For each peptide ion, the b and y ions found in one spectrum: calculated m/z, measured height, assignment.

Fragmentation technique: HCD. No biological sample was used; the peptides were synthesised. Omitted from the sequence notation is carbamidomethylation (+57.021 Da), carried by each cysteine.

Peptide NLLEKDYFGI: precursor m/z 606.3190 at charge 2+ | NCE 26
-----
132.102 = 142 = y1
189.123 = 315 = y2
228.134 = 497 = b2
336.192 = 77 = y3
341.218 = 224 = b3
470.261 = 52 = b4
492.755 = 32 = y8 2+
540.772 = 43 = b9 2+
713.383 = 25 = b6
742.377 = 164 = y6
871.420 = 503 = y7
876.446 = 140 = b7
984.504 = 999 = y8
1023.515 = 203 = b8
1080.536 = 137 = b9
-----

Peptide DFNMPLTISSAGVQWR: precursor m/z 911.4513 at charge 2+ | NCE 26
-----
175.119 = 34 = y1
263.103 = 134 = b2
361.198 = 22 = y2
377.146 = 814 = b3
489.257 = 131 = y3
508.186 = 163 = b4
605.239 = 31 = b5
645.347 = 160 = y5
657.862 = 355 = y12 2+
716.384 = 92 = y6
723.382 = 93 = y13 2+
780.404 = 25 = y14 2+
803.416 = 181 = y7
819.371 = 29 = b7
890.448 = 746 = y8
932.455 = 45 = b8
1003.532 = 289 = y9
1104.580 = 271 = y10
1217.664 = 94 = y11
1314.716 = 999 = y12
1445.757 = 29 = y13
-----

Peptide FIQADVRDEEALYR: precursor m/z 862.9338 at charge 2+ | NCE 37
-----
175.119 = 457 = y1
261.160 = 133 = b2
338.182 = 73 = y2
389.218 = 101 = b3
451.266 = 39 = y3
460.255 = 20 = b4
522.303 = 212 = y4
526.262 = 34 = y8 2+
575.282 = 24 = b5
575.796 = 999 = y9 2+
633.310 = 27 = y10 2+
651.346 = 131 = y5
674.351 = 24 = b6
732.857 = 41 = y12 2+
780.389 = 234 = y6
789.400 = 40 = y13 2+
830.452 = 19 = b7
895.416 = 173 = y7
945.479 = 92 = b8
1074.521 = 58 = b9
1150.585 = 20 = y9
1203.564 = 117 = b10
1274.601 = 105 = b11
1387.685 = 118 = b12
1550.749 = 39 = b13
-----

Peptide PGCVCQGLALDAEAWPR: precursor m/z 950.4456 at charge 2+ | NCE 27
-----
155.081 = 17 = b2
175.119 = 100 = y1
272.172 = 896 = y2
315.112 = 673 = b3
414.181 = 500 = b4
458.251 = 337 = y3
529.288 = 391 = y4
574.211 = 305 = b5
658.331 = 156 = y5
702.270 = 373 = b6
729.368 = 708 = y6
743.859 = 50 = y13 2+
759.291 = 99 = b7
844.395 = 693 = y7
872.375 = 450 = b8
901.919 = 82 = y16 2+
943.412 = 409 = b9
957.479 = 547 = y8
1028.516 = 999 = y9
1056.496 = 228 = b10
1141.600 = 247 = y10
1171.523 = 370 = b11
1198.621 = 871 = y11
1242.561 = 74 = b12
1326.680 = 364 = y12
1371.603 = 82 = b13
1442.640 = 102 = b14
1486.711 = 569 = y13
1585.779 = 95 = y14
1628.720 = 87 = b15
-----

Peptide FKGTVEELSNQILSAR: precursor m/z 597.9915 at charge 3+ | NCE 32
-----
175.119 = 79 = y1
223.640 = 7 = y4 2+
246.156 = 47 = y2
276.171 = 59 = b2
280.182 = 6 = y5 2+
331.679 = 11 = b6 2+
333.188 = 339 = y3
333.192 = 339 = b3
344.211 = 2 = y6 2+
396.200 = 27 = b7 2+
401.233 = 9 = y7 2+
434.240 = 19 = b4
444.749 = 4 = y8 2+
446.272 = 999 = y4
452.742 = 8 = b8 2+
496.258 = 17 = b9 2+
533.308 = 56 = b5
553.280 = 39 = b10 2+
559.356 = 519 = y5
617.309 = 60 = b11 2+
662.351 = 68 = b6
673.851 = 4 = b12 2+
687.415 = 181 = y6
730.391 = 10 = y13 2+
730.393 = 10 = b13 2+
791.393 = 189 = b7
801.458 = 148 = y7
888.490 = 179 = y8
904.477 = 95 = b8
991.509 = 55 = b9
1001.574 = 24 = y9
1105.552 = 33 = b10
1130.616 = 10 = y10
1233.611 = 56 = b11
1346.695 = 3 = b12
-----

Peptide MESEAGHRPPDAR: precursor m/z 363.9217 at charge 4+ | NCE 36
-----
175.119 = 165 = y1
246.156 = 999 = y2
261.090 = 26 = b2
278.148 = 49 = y5 2+
283.488 = 71 = y7 3+
302.495 = 20 = y8 3+
356.198 = 59 = y6 2+
361.183 = 49 = y3
424.728 = 38 = y7 2+
441.213 = 17 = y12 3+
453.239 = 87 = y8 2+
458.236 = 30 = y4
488.757 = 79 = y9 2+
555.289 = 252 = y5
596.794 = 15 = y11 2+
-----

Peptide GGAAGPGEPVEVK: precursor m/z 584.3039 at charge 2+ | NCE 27
-----
147.113 = 342 = y1
186.087 = 378 = b3
246.181 = 86 = y2
257.124 = 208 = b4
314.146 = 316 = b5
375.224 = 56 = y3
427.735 = 625 = y8 2+
456.245 = 354 = y9 2+
491.764 = 213 = y10 2+
527.282 = 82 = y11 2+
571.345 = 452 = y5
597.263 = 65 = b8
757.409 = 90 = y7
854.462 = 959 = y8
911.483 = 999 = y9
922.427 = 88 = b11
982.520 = 64 = y10
1021.495 = 175 = b12
-----

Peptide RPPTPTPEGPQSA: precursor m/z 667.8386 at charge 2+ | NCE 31
-----
177.087 = 256 = y2
254.161 = 79 = b2
305.146 = 17 = y3
325.685 = 13 = b6 2+
351.214 = 15 = b3
374.211 = 15 = b7 2+
402.198 = 170 = y4
438.732 = 20 = b8 2+
452.262 = 314 = b4
459.220 = 129 = y5
467.243 = 158 = b9 2+
515.769 = 118 = b10 2+
579.799 = 234 = b11 2+
588.262 = 6 = y6
623.315 = 211 = b12 2+
650.362 = 871 = b6
685.315 = 276 = y7
747.415 = 11 = b7
786.363 = 10 = y8
876.457 = 743 = b8
883.416 = 67 = y9
933.479 = 999 = b9
984.463 = 7 = y10
1030.532 = 14 = b10
1081.516 = 10 = y11
1158.590 = 285 = b11
1178.569 = 11 = y12
-----

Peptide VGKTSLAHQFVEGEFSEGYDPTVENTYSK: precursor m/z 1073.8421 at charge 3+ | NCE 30
-----
147.113 = 35 = y1
234.145 = 95 = y2
397.208 = 92 = y3
498.256 = 68 = y4
519.759 = 133 = y9 2+
584.827 = 93 = b11 2+
612.299 = 168 = y5
649.349 = 77 = b12 2+
657.393 = 69 = b7
677.859 = 44 = b13 2+
741.341 = 288 = y6
742.381 = 286 = b14 2+
794.452 = 142 = b8
815.915 = 90 = b15 2+
840.410 = 84 = y7
859.431 = 105 = b16 2+
922.510 = 114 = b9
923.952 = 122 = b17 2+
941.457 = 100 = y8
952.463 = 153 = b18 2+
1038.510 = 999 = y9
1069.579 = 80 = b10
1091.508 = 152 = b20 2+
1153.537 = 292 = y10
1168.647 = 135 = b11
1297.690 = 101 = b12
1316.600 = 78 = y11
1317.585 = 83 = y23 2+
1373.622 = 292 = y12
1483.754 = 102 = b14
1502.665 = 83 = y13
1589.697 = 78 = y14
-----

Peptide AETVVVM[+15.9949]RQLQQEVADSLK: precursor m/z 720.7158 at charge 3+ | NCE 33
-----
147.113 = 587 = y1
201.087 = 823 = b2
260.197 = 138 = y2
302.135 = 518 = b3
347.229 = 377 = y3
401.203 = 144 = b4
462.256 = 188 = y4
533.293 = 156 = y5
629.836 = 179 = y11 2+
632.361 = 262 = y6
700.372 = 138 = b12 2+
707.886 = 163 = y12 2+
761.404 = 215 = y7
781.404 = 297 = y13 2+
830.938 = 860 = y14 2+
880.472 = 999 = y15 2+
889.463 = 170 = y8
902.476 = 179 = b8
930.006 = 436 = y16 2+
980.530 = 458 = y17 2+
-----

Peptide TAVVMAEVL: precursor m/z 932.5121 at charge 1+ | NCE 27
-----
173.092 = 103 = b2
272.160 = 603 = b3
371.229 = 628 = b4
502.269 = 326 = b5
562.291 = 74 = y5
573.307 = 465 = b6
702.349 = 999 = b7
801.417 = 312 = b8
-----

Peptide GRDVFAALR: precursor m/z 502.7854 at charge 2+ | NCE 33
-----
175.119 = 999 = y1
214.130 = 165 = b2
288.203 = 63 = y2
323.669 = 39 = b6 2+
329.157 = 232 = b3
359.188 = 59 = b7 2+
359.240 = 127 = y3
428.225 = 58 = b4
430.277 = 289 = y4
474.275 = 62 = y8 2+
575.294 = 79 = b5
577.346 = 563 = y5
646.331 = 251 = b6
676.414 = 374 = y6
717.368 = 696 = b7
791.441 = 520 = y7
830.452 = 343 = b8
-----

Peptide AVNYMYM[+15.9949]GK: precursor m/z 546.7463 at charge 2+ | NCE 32
-----
147.113 = 330 = y1
171.113 = 811 = b2
204.134 = 242 = y2
285.156 = 446 = b3
351.170 = 450 = y3
448.219 = 56 = b4
514.233 = 760 = y4
645.273 = 770 = y5
808.337 = 494 = y6
922.380 = 999 = y7
-----